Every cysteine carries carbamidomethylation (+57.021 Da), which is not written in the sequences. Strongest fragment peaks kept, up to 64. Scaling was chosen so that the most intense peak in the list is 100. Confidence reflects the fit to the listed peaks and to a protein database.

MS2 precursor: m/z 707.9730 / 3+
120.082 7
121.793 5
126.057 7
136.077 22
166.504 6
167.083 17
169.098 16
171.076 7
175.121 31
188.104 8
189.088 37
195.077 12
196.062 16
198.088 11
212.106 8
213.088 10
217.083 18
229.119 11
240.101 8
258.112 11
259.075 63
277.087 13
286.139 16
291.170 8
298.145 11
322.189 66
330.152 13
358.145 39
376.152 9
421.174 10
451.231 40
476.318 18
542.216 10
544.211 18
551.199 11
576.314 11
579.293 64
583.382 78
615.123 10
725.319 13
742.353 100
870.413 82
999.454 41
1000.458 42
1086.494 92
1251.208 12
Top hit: EM(+15.99)VEGMGGTQSEQYQEFR
ID confidence: almost certain
PTMs: oxidation on M2
Chemical formula: C87H132N24O34S2
Monoisotopic mass: 2120.8779 Da
Precursor error: +9.1 ppm
Matched intensity: 75%
Backbone bonds with an ion: 10 of 17
Protein match: Phosphatidylinositol 3-kinase catalytic subunit type 3 (PIK3C3, Q8NEB9)
Species: Homo sapiens
Residues whose order the peaks leave open: E1-M2, E4-Q10
Fragment assignments: 742.353 -> y5; 1086.494 -> y8; 870.413 -> y6; 322.189 -> y2; 579.293 -> y4; 259.075 -> b2-H2O; 1000.458 -> y7 13C; 999.454 -> y7; 451.231 -> y3; 358.145 -> b3-H2O; 189.088 -> int(SE-CO); 175.121 -> y1; 136.077 -> Imm-Y; 217.083 -> int(SE); 544.211 -> b5-H2O; 286.139 -> int(VEG); 277.087 -> b2; 725.319 -> y5-NH3; 258.112 -> int(EQ); 229.119 -> int(VE); 421.174 -> int(EQY); 213.088 -> b2-CH4SO; 376.152 -> b3; 240.101 -> int(EQ-H2O); 120.082 -> Imm-F

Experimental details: The sample originates from Homo sapiens. The enzyme used for digestion was trypsin. Precursors were fragmented using HCD.